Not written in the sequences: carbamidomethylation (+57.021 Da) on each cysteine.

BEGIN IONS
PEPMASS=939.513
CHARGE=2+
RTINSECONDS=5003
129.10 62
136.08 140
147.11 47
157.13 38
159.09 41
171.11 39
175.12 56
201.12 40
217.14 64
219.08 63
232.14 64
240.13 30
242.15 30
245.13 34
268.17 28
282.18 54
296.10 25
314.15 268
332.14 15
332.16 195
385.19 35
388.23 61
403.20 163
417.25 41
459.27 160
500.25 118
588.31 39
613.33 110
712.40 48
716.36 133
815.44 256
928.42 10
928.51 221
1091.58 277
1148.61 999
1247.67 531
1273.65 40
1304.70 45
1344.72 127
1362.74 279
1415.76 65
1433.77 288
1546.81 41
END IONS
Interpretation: ISM[+15.9949]LAVVGYLVQENGIR (prob. 0.99)
Modifications: oxidation on M3
Molecular formula: C83H140N22O25S
Calculated monoisotopic mass: 1877.0081 Da
Matched intensity: 60%
Bonds covered: 10 of 16
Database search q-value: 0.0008
Neutral mass: 1877.011 Da
Residues the ladder does not order: I1-S2, M3-V6, N14-I16
Marked peaks: 136.08 -> immonium Y, 171.11 -> int. AV, 175.12 -> y1, 201.12 -> b2, 332.16 -> int. M[+15.9949]LA, 459.27 -> y4, 588.31 -> y5, 613.33 -> b6-H2O, 712.40 -> b7-H2O, 716.36 -> y6, 815.44 -> y7, 928.51 -> y8, 1091.58 -> y9, 1148.61 -> y10, 1247.67 -> y11

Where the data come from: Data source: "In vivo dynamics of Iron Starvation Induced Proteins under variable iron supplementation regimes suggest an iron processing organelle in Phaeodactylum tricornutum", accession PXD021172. The specimen is from Phaeodactylum tricornutum. Digestion was done with trypsin. Source instrument: Q Exactive Plus.